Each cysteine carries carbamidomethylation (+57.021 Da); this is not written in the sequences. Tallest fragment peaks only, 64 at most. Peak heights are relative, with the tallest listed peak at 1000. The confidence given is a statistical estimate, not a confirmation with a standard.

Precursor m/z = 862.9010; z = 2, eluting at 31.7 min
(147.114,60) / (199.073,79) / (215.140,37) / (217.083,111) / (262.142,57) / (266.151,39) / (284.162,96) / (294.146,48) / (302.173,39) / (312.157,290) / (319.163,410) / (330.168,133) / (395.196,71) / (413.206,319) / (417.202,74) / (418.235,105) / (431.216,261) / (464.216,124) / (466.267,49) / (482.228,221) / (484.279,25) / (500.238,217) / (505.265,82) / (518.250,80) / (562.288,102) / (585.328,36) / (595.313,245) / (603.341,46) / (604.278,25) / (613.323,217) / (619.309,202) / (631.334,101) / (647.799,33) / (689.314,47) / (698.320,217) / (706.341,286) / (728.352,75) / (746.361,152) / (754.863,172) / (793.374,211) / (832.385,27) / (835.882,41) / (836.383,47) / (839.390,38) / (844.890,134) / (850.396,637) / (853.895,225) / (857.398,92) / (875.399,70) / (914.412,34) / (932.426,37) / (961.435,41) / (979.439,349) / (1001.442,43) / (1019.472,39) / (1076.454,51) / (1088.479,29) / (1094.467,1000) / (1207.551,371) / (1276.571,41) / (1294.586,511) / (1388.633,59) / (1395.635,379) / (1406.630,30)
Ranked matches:
* ESITSLDEGSSGGSVGN(+0.98)K 99%
PTMs: deamidation on N17 | Elemental formula: C68H113N19O33 | Error: +7.3 ppm | Explained intensity: 87% | Bonds covered: 16 of 17 | Source protein: SHC-transforming protein 4 (SHC4, Q6S5L8) | Location: 36-53 | Organism: Homo sapiens | Residues whose order the peaks leave open: E1-S2
Peak identities:
147.11,y1
262.14,y2
319.16,y3
418.24,y4
505.27,y5
562.29,y6
619.31,y7
706.34,y8
793.37,y9
850.40,y10
979.44,y11
1094.47,y12
1207.55,y13
604.28,y13^2+
1294.59,y14
647.80,y14^2+
1395.64,y15
698.32,y15^2+
754.86,y16^2+
217.08,b2
330.17,b3
431.22,b4
518.25,b5
631.33,b6
746.36,b7
875.40,b8
932.43,b9
1406.63,b15
689.31,y8-NH3
832.39,y10-H2O
961.44,y11-H2O
1076.45,y12-H2O
1276.57,y14-H2O
199.07,b2-H2O
312.16,b3-H2O
413.21,b4-H2O
500.24,b5-H2O
613.32,b6-H2O
728.35,b7-H2O
857.40,b8-H2O
914.41,b9-H2O
1001.44,b10-H2O
1088.48,b11-H2O
1388.63,b15-H2O
302.17,a3
603.34,a6
853.90,precursor-H2O^2+
215.14,int IT
417.20,int TSLD

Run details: The specimen is from Homo sapiens. Spectra were acquired by HCD fragmentation.